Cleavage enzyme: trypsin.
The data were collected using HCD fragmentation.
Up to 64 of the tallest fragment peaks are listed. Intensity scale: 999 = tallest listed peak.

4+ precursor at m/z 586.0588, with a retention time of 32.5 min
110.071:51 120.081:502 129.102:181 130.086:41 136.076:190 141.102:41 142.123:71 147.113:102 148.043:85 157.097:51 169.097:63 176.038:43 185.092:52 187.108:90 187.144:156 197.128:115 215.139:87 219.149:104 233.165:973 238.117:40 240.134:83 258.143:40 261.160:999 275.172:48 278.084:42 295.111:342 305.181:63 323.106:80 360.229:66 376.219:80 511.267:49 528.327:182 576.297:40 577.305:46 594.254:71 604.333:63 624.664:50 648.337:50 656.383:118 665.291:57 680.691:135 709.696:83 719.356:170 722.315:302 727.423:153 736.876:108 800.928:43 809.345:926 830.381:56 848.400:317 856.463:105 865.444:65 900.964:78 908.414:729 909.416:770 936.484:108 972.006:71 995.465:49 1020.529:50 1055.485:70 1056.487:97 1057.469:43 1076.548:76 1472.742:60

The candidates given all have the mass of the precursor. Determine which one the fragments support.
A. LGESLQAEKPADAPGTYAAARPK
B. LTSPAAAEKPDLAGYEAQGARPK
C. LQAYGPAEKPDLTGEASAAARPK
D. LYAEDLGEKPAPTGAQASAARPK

B, which is LTSPAAAEKPDLAGYEAQGARPK. Matched b and y ions per candidate: 1 for A, 20 for B, 2 for C and 1 for D.

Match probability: 0.99
Interpreted peaks: immonium Y = 136.076, y5 = 528.327, y1-H2O = 129.102, a2 = 187.144, y7 = 727.423, y20+++ = 680.691, y6 = 656.383, b2-H2O = 197.128, y14++ = 736.876, y18++ = 936.484, y8 = 856.463, y1 = 147.113, b2 = 215.139, internal PAA = 240.134, y21+++ = 709.696, y17++ = 900.964, y10 = 1076.548, y19++ = 972.006, y16++ = 865.444, y14 = 1472.742, y20++ = 1020.529, y18+++ = 624.664, y19+++ = 648.337, y16+++ = 577.305, y15++ = 800.928, y1-NH3 = 130.086